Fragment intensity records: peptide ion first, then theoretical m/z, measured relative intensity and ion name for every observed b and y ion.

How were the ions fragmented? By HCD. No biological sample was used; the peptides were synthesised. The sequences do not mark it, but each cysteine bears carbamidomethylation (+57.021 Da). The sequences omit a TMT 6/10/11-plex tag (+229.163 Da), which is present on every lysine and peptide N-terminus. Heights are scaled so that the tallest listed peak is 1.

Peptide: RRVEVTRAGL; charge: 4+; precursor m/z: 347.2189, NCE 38
132.10, 0.750 (y1)
181.46, 0.404 (b2³⁺)
189.12, 0.404 (y2)
193.64, 0.096 (b1²⁺)
214.49, 0.096 (b3³⁺)
257.50, 1.000 (b4³⁺)
260.16, 0.058 (y3)
271.69, 0.231 (b2²⁺)
290.52, 0.096 (b5³⁺)
321.22, 0.115 (b3²⁺)
324.20, 0.192 (b6³⁺)
376.24, 0.327 (b7³⁺)
385.75, 0.711 (b4²⁺)
386.27, 0.058 (b1)
399.92, 0.077 (b8³⁺)
416.26, 0.289 (y4)
418.92, 0.096 (b9³⁺)
435.28, 0.173 (b5²⁺)
485.80, 0.904 (b6²⁺)
500.80, 0.058 (y9²⁺)
517.31, 0.827 (y5)
616.38, 0.442 (y6)
745.42, 0.154 (y7)
844.49, 0.077 (y8)

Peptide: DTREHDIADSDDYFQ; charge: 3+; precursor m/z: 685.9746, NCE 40
147.08, 0.530 (y1)
294.14, 0.180 (y2)
345.20, 0.270 (b1)
366.20, 0.040 (b4²⁺)
434.73, 0.080 (b5²⁺)
492.24, 1.000 (b6²⁺)
548.78, 0.180 (b7²⁺)
584.30, 0.180 (b8²⁺)
602.35, 0.030 (b3)
641.81, 0.600 (b9²⁺)
685.33, 0.050 (b10²⁺)
731.39, 0.030 (b4)
742.84, 0.290 (b11²⁺)
800.36, 0.880 (b12²⁺)
881.89, 0.020 (b13²⁺)
983.47, 0.050 (b6)

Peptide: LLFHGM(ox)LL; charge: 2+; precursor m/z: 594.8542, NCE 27
245.19, 0.050 (y2)
343.25, 0.030 (b1)
370.74, 0.050 (b4²⁺)
392.22, 0.040 (y3)
399.25, 0.140 (b5²⁺)
449.24, 0.030 (y4)
456.34, 0.040 (b2)
472.76, 1.000 (b6²⁺)
529.31, 0.820 (b7²⁺)
603.41, 0.090 (b3)
740.47, 0.180 (b4)
797.49, 0.060 (b5)